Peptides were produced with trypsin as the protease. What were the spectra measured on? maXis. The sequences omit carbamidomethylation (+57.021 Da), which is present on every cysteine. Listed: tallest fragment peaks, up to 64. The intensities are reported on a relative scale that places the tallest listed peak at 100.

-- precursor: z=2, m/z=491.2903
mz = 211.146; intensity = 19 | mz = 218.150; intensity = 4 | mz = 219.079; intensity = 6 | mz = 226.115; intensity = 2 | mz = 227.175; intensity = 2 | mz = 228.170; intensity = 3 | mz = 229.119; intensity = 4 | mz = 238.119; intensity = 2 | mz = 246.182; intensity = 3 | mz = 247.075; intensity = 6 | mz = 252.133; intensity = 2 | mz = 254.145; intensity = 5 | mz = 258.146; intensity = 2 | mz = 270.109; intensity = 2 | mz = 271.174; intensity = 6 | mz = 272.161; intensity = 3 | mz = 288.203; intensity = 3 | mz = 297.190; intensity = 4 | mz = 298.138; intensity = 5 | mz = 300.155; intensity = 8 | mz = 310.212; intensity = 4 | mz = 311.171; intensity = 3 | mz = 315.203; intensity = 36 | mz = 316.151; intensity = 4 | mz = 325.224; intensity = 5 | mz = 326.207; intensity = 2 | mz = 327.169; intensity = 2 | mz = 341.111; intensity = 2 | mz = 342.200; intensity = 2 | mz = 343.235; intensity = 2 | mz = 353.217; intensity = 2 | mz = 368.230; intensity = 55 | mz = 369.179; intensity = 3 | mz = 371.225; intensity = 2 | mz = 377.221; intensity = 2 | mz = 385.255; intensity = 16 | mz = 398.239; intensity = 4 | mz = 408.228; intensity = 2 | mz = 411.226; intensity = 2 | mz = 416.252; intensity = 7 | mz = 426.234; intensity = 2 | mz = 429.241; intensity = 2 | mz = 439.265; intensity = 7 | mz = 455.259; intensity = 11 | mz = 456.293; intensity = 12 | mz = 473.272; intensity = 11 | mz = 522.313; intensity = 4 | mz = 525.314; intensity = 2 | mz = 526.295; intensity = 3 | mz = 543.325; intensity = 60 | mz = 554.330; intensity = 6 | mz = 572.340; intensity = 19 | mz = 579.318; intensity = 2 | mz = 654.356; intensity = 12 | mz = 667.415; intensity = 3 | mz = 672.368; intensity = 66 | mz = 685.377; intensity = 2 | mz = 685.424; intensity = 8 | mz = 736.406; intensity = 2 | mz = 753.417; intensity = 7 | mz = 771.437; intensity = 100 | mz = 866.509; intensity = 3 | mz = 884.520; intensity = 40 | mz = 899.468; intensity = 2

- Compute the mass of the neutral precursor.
  It comes to 980.566 Da, via (m/z − 1.00728) × 2.

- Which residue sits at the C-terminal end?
  It is arginine (R).

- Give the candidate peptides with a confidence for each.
  - PLVESAPIR [very high]

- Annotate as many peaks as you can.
  y2 288.203, y3 385.255, y4 456.293, y5 543.325, y6 672.368, y7 771.437, y8 884.520, b2 211.146, b3 310.212, y2-NH3 271.174, y3-NH3 368.230, y4-NH3 439.265, y5-H2O 525.314, y6-H2O 654.356, y8-H2O 866.509, b6-H2O 579.318, internal VE 229.119, internal VES-H2O 298.138, internal VES 316.151, internal LVE 342.200